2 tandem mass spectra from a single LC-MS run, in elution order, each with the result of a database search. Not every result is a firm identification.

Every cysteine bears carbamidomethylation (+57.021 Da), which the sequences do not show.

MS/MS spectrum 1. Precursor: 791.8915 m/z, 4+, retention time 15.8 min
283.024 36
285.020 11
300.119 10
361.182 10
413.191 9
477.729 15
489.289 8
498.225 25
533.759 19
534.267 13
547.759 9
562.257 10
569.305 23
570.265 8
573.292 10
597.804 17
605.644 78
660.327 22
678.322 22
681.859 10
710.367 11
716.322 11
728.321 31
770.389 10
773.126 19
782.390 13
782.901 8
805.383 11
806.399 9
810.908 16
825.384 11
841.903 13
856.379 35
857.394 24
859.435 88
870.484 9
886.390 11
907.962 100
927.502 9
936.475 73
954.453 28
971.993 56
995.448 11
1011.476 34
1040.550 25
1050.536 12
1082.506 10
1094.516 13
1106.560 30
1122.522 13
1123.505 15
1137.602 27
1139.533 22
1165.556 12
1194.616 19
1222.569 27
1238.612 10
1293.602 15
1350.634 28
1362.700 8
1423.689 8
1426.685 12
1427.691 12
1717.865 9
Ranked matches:
- GAP(ox)GEKGEGGPP(ox)GVAGPPGGSGPAGPP(ox)GPQGVKGER (confidence 0.65)
Neutral mass: 3163.537 Da
Ion assignments:
300.119,internal P(ox)GE
361.182,y3+
562.257,b13++
569.305,y11++
573.292,y19+++
597.804,y12++
605.644,y20+++
681.859,y14++
710.367,y15++
770.389,y26+++
782.390,y17++
810.908,y18++
856.379,b10+
859.435,y19++
870.484,y8+
907.962,y20++
927.502,y9+
936.475,y21++
954.453,b34+++
971.993,y22++
1040.550,y10+
1106.560,y25++
1123.505,b13+
1137.602,y11+
1139.533,b28-NH3++
1194.616,y12+
1222.569,b14+
1293.602,b15+
1350.634,b16+
1362.700,y14+
1717.865,y19+

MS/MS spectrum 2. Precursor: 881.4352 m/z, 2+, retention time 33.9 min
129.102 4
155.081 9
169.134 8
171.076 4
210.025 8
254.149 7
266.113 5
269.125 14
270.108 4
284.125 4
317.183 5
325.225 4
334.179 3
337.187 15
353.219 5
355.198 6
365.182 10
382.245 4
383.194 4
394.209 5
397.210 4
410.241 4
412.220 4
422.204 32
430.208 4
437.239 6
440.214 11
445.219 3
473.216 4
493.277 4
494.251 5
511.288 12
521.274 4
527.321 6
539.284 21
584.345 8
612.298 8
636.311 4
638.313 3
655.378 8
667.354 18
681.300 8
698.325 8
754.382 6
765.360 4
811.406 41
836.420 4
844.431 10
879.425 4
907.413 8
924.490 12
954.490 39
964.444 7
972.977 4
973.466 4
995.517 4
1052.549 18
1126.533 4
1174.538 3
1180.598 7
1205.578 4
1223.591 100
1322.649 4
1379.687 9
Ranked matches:
- EGPVGVPGDP(ox)GEAGPIGP(ox)K (confidence 0.70)
Neutral mass: 1760.856 Da
Ion assignments:
129.102,y1-H2O+
155.081,internal GP
171.076,internal P(ox)G
254.149,internal GPV
266.113,b3-H2O+
270.108,internal PGD
284.125,b3+
317.183,y3+
353.219,internal PVGV
355.198,a4+
365.182,b4-H2O+
383.194,b4+
412.220,y9-H2O++
422.204,b5-H2O+
440.214,b5+
511.288,a6+
521.274,b6-H2O+
527.321,y5+
539.284,b6+
584.345,y6+
612.298,y13++
655.378,y7+
954.490,y10+
1126.533,y12+
1205.578,y13-H2O+
1223.591,y13+
1322.649,y14+
1379.687,y15+

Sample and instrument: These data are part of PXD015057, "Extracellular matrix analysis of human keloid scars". In terms of species, the sample is from Homo sapiens. Experimental condition: material: dermis (de-epithelialized skin); extract: 0.5 M sodium chloride (loosely bound ECM fraction). Digestion of the proteins employed trypsin. Source instrument: Q Exactive.